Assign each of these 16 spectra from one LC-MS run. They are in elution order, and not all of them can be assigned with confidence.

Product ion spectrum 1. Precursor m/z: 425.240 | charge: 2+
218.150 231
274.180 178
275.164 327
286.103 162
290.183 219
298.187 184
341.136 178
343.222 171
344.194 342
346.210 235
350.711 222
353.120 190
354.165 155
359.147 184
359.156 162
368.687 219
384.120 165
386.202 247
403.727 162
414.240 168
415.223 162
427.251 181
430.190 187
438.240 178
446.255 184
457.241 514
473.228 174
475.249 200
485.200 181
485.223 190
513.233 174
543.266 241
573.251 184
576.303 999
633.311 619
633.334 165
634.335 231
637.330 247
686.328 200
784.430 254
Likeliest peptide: unidentified

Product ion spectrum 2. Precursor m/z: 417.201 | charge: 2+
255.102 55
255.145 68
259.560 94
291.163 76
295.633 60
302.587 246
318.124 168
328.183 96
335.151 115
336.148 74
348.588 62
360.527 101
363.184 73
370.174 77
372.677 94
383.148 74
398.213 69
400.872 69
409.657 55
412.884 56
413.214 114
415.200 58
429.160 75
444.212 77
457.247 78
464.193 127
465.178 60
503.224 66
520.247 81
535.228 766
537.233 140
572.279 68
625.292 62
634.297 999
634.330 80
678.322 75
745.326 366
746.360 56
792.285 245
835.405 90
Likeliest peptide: AQVAEC[+57.0215]R (moderate)
Ions assigned: 318.124 -> y2-NH3, 335.151 -> y2, 372.677 -> y6-H2O 2+, 464.193 -> y3, 535.228 -> y4, 634.297 -> y5, 745.326 -> y6-NH3

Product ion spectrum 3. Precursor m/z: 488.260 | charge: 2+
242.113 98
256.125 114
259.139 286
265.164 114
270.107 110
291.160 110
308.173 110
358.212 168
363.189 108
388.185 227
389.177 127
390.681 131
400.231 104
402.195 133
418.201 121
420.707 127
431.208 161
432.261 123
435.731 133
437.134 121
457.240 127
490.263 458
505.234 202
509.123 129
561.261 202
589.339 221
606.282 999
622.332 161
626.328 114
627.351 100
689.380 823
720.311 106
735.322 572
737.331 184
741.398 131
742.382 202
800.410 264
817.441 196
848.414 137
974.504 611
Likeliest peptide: no confident match

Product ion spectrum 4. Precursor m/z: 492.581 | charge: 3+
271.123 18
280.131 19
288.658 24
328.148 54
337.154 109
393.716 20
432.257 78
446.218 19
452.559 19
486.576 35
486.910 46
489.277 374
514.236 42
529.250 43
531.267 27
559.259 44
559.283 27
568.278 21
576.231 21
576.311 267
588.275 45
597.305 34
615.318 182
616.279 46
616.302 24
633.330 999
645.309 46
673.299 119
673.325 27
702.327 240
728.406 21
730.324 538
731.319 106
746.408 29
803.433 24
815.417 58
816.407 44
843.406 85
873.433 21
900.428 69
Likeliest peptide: M[+15.9949]DGKPQGLTEQQK (very low)
Ions assigned: 328.148 -> b6-H2O 2+, 337.154 -> b6 2+, 486.576 -> precursor-H2O 3+, 486.910 -> precursor-NH3 3+, 615.318 -> y5-H2O, 616.302 -> y5-NH3, 633.330 -> y5, 645.309 -> a6, 673.299 -> b6, 702.327 -> a7, 728.406 -> y6-H2O, 730.324 -> b7, 746.408 -> y6, 803.433 -> y7, 815.417 -> a8, 843.406 -> b8

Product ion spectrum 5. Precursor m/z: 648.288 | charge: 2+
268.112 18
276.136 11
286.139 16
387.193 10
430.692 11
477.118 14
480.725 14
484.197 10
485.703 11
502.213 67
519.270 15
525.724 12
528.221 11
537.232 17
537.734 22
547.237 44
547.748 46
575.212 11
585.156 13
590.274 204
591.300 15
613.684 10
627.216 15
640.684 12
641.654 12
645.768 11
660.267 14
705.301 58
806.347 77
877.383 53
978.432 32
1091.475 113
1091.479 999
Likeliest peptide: no reliable match

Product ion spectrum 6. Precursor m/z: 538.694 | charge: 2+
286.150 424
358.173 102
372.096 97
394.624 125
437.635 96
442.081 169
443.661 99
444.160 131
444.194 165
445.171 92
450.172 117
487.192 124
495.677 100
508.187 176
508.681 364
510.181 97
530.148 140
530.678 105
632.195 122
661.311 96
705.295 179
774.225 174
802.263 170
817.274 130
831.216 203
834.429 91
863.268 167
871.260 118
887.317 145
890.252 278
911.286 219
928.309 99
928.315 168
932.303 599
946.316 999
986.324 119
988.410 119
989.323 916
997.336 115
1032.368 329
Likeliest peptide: no confident match

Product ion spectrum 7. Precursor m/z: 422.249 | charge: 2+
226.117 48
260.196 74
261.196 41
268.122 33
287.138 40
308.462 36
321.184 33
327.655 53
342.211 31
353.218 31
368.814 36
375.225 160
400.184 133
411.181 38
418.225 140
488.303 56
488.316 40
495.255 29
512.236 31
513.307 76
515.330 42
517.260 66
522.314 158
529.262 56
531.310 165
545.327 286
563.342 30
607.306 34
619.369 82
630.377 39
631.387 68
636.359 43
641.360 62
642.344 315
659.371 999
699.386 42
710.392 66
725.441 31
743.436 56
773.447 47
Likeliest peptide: ALNGIDLK (high)
Formula: C37H66N10O12
Residues the ladder does not order: A1-L2, L7-K8
Ions assigned: 260.196 -> y2, 321.184 -> y6-H2O 2+, 375.225 -> y3, 400.184 -> internal NGID, 488.303 -> y4, 545.327 -> y5, 641.360 -> y6-H2O, 642.344 -> y6-NH3, 659.371 -> y6

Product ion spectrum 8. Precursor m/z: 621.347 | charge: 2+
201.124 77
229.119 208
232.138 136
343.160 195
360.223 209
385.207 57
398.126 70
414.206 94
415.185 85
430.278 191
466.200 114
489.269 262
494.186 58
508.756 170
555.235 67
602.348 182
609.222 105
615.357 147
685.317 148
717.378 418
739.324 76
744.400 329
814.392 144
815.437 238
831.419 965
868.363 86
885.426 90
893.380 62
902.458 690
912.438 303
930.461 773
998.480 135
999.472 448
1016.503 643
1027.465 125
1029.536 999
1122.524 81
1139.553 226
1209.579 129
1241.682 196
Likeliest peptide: unidentified

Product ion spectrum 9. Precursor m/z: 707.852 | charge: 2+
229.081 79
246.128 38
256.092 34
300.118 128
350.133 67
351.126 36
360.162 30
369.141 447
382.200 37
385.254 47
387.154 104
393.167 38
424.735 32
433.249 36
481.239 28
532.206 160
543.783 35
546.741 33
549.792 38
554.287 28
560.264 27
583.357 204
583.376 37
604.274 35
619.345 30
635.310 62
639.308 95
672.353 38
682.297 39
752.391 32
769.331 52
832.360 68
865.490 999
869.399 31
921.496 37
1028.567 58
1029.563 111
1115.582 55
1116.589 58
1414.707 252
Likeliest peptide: [+42.0106]-ADASYPNAPTPIR (very high)
Formula: C62H95N17O21
Residues the ladder does not order: A1-D2, P6-A8, P9-T10, P11-R13
Ions assigned: 229.081 -> b2, 300.118 -> b3, 369.141 -> b4-H2O, 385.254 -> y3, 387.154 -> b4, 424.735 -> y8-NH3 2+, 433.249 -> y8 2+, 481.239 -> internal PNAPT, 532.206 -> b5-H2O, 549.792 -> y10-NH3 2+, 583.357 -> y5, 832.360 -> b8, 865.490 -> y8, 1028.567 -> y9, 1115.582 -> y10, 1116.589 -> y10 13C, 1414.707 -> precursor

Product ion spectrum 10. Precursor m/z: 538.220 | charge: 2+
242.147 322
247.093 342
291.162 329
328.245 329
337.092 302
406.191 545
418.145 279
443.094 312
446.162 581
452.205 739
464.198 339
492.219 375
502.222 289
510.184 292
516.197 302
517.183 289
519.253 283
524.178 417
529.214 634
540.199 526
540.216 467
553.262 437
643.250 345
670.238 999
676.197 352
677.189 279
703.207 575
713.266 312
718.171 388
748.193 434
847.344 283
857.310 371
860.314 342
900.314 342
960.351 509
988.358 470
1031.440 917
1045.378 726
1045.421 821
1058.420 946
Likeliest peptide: unidentified

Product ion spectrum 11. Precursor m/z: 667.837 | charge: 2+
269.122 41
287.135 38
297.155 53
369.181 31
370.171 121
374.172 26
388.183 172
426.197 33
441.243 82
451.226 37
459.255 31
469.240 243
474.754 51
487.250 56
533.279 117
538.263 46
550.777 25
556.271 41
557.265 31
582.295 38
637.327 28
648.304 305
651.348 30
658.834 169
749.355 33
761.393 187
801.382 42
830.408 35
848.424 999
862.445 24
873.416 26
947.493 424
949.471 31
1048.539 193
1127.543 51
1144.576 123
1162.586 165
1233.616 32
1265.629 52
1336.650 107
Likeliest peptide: no reliable match

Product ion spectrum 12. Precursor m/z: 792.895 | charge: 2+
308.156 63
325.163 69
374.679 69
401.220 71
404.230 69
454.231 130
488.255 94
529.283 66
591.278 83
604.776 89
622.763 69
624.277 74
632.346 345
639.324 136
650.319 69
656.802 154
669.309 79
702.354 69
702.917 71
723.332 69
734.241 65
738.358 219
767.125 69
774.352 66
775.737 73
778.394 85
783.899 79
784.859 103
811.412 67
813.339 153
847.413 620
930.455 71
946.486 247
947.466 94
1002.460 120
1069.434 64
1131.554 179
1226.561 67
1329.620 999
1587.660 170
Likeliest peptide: [-17.0265]-QTIQGQVDLMNAQR (high)
Formula: C65H109N21O23S
Residues the ladder does not order: Q1-Q4, G5-Q6, D8-M10, N11-R14
Ions assigned: 308.156 -> b3-H2O, 454.231 -> b4, 488.255 -> y4, 783.899 -> precursor-H2O 2+, 847.413 -> y7, 946.486 -> y8, 1131.554 -> y10

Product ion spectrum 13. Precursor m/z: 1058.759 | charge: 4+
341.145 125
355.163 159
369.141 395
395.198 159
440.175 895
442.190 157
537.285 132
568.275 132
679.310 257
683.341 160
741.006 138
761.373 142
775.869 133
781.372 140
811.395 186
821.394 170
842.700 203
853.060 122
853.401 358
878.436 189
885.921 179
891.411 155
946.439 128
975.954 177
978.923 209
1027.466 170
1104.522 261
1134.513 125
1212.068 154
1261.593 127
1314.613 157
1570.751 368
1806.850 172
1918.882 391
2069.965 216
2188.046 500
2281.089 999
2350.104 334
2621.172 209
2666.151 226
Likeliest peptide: unidentified

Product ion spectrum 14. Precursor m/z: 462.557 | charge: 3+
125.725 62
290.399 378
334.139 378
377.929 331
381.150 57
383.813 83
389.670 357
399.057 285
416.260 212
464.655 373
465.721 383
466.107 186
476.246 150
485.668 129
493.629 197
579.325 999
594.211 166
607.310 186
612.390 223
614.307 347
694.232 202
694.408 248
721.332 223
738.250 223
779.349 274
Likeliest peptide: none found

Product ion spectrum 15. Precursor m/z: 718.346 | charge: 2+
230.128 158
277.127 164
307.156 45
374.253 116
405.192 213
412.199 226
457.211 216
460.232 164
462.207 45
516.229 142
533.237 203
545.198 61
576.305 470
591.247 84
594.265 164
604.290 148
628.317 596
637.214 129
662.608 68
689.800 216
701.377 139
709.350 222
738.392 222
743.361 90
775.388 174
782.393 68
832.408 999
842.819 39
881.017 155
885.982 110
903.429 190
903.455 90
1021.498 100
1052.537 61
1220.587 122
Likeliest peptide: unknown

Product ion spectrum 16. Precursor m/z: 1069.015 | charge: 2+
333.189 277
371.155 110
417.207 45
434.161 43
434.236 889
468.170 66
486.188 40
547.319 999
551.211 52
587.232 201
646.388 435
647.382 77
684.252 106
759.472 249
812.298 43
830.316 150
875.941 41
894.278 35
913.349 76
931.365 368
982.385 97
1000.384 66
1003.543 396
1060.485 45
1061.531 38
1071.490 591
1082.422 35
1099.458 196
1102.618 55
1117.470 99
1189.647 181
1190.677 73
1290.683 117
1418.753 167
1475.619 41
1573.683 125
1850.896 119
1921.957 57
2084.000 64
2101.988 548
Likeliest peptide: no peptide assigned

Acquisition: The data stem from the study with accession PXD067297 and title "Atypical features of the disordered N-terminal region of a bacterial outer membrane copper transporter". This sample is of Caulobacter vibrioides NA1000 origin. Experimental condition: strain: NA1000; medium: PYE. The protease here was trypsin. Spectra were acquired on timsTOF Pro.